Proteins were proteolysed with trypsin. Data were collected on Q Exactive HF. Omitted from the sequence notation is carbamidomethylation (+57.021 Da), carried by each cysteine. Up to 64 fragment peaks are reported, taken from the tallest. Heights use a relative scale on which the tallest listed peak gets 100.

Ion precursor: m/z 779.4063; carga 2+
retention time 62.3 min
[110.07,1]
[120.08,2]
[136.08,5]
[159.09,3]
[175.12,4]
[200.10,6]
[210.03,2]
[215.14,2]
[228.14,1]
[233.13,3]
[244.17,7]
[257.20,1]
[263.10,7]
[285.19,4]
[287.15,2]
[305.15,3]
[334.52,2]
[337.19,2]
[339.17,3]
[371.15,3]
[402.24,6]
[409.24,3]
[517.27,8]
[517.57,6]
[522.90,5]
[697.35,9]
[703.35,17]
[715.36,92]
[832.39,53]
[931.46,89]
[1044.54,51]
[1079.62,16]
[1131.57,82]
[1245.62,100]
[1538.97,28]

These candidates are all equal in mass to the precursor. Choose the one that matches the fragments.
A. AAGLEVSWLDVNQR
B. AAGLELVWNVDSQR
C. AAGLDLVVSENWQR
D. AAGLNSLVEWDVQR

D fits best.

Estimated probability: 0.99
Explained peaks: {"159.09": "immonium W", "175.12": "y1", "200.10": "b3", "228.14": "internal LN", "402.24": "y3", "517.27": "y4", "703.35": "y5", "832.39": "y6", "931.46": "y7", "1044.54": "y8", "1131.57": "y9", "1245.62": "y10"}